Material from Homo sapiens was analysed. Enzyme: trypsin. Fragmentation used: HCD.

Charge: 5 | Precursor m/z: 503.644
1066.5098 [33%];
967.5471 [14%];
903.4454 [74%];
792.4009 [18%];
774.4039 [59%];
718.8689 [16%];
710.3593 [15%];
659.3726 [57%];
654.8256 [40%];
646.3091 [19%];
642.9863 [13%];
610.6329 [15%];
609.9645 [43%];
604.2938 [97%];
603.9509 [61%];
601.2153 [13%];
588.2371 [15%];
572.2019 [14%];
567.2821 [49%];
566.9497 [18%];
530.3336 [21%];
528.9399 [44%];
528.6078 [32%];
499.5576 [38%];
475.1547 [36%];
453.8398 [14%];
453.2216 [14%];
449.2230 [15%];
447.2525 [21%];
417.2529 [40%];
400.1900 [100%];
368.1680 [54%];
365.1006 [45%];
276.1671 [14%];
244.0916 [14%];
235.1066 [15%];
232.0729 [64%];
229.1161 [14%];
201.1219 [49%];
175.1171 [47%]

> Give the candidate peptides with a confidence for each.
1. [Carbamyl]-GMQDLVEDFKNKYEDEINKR (very strong)

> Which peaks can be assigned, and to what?
175.12 y_1, 201.12 int(DL-CO), 229.12 int(DL), 232.07 b_2, 244.09 int(QD), 276.17 int(FK), 417.25 y_3, 475.15 b_4, 528.61 y_12+++, 528.94 y_12+++ 13C, 530.33 y_4, 566.95 y_13+++, 588.24 b_5, 609.96 y_14+++, 642.99 y_15+++, 646.31 y_10-NH3++, 654.83 y_10++, 659.37 y_5, 710.36 y_11-NH3++, 718.87 y_11++, 774.40 y_6, 792.40 y_12++, 903.45 y_7, 1066.51 y_8

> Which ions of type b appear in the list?
b2, b4 and b5.

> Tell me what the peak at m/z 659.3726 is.
m/z 659.3726 is identified as y_5, representing the last 5 residues (EINKR), charge 1+.